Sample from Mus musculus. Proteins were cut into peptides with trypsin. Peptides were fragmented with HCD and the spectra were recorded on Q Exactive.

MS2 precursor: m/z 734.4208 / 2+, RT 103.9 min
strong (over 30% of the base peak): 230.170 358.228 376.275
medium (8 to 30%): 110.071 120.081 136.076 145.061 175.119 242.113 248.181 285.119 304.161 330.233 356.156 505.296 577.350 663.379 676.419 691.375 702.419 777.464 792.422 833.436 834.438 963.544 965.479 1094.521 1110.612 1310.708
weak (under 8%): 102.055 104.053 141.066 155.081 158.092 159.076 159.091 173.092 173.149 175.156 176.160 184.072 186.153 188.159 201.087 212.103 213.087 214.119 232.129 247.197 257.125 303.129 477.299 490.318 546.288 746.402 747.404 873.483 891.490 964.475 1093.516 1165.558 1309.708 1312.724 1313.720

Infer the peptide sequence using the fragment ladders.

Given a precursor m/z of 734.4208 and a charge of 2+, the neutral mass equals 1466.827 Da.

y ions in order from the C-terminus, measured from water plus a proton (19.018):
y1 376.275: +357.257 = K(+229.16)
y2 490.318: +114.043 = N
y3 577.350: +87.032 = S
y4 676.419: +99.069 = V
y5 777.464: +101.045 = T
y6 963.544: +186.080 = W
y7 1110.612: +147.068 = F
Beyond the last y ion, up to the whole peptide (MH+): 357.22 = Q with the terminal +229.16

The b series goes from the N-terminus, and its starting value is a proton (1.007):
b1 358.228: +357.221 = Q with the terminal +229.16
b2 505.296: +147.068 = F
b3 691.375: +186.079 = W
b4 792.422: +101.047 = T
b5 891.490: +99.068 = V
The gap from the last b ion to the whole peptide (MH+, less water) is 558.33, which corresponds to a stretch of undetermined residues

So the match is [+229.1629]-QFWTVSNK[+229.1629], and its mass works out to 1466.829 Da.

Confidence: very strong
Marked peaks: 120.081 (Imm-F) | 159.091 (Imm-W) | 230.170 (intact tag) | 330.233 (a1) | 358.228 (b1) | 376.275 (y1) | 477.299 (a2) | 490.318 (y2) | 505.296 (b2) | 577.350 (y3) | 663.379 (a3) | 676.419 (y4) | 691.375 (b3) | 777.464 (y5) | 792.422 (b4) | 873.483 (b5-H2O) | 891.490 (b5) | 963.544 (y6) | 1110.612 (y7)